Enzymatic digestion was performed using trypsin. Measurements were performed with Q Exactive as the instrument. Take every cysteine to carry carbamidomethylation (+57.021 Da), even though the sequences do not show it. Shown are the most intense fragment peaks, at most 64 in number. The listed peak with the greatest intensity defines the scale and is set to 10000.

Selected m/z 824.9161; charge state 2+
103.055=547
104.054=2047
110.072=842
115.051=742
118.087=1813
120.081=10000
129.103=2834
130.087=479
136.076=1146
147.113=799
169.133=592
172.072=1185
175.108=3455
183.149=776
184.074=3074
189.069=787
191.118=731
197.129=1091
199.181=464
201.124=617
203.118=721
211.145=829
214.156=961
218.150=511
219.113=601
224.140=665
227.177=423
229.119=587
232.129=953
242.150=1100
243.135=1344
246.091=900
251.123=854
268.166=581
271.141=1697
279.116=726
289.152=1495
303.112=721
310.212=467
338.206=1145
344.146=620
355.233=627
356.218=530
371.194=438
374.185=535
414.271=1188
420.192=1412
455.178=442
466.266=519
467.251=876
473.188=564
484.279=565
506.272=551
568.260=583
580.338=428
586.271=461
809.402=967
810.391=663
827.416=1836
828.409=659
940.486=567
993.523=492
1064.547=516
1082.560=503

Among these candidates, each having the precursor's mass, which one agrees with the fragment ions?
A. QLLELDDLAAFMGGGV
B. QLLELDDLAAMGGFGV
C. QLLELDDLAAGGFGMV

Select A (QLLELDDLAAFMGGGV).

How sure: 99%
Peaks accounted for: 118.087 -> y1; 175.108 -> y2; 232.129 -> y3; 289.152 -> y4; 420.192 -> y5; 242.150 -> b2; 355.233 -> b3; 484.279 -> b4; 827.416 -> b7; 940.486 -> b8; 1082.560 -> b10; 271.141 -> y4-H2O; 224.140 -> b2-H2O; 338.206 -> b3-NH3; 466.266 -> b4-H2O; 467.251 -> b4-NH3; 580.338 -> b5-NH3; 809.402 -> b7-H2O; 810.391 -> b7-NH3; 993.523 -> b9-H2O; 1064.547 -> b10-H2O; 214.156 -> a2; 115.051 -> int(GG); 172.072 -> int(GGG); 189.069 -> int(MG); 191.118 -> int(AF-CO); 199.181 -> int(LL-CO); 201.124 -> int(LD-CO); 219.113 -> int(AF); 227.177 -> int(LL); 229.119 -> int(LD); 243.135 -> int(LE); 246.091 -> int(MGG); 251.123 -> int(FM-CO); 279.116 -> int(FM); 303.112 -> int(MGGG); 344.146 -> int(LDD); 356.218 -> int(LLE); 371.194 -> int(DLAA); 473.188 -> int(ELDD); 104.054 -> M immonium; 120.081 -> F immonium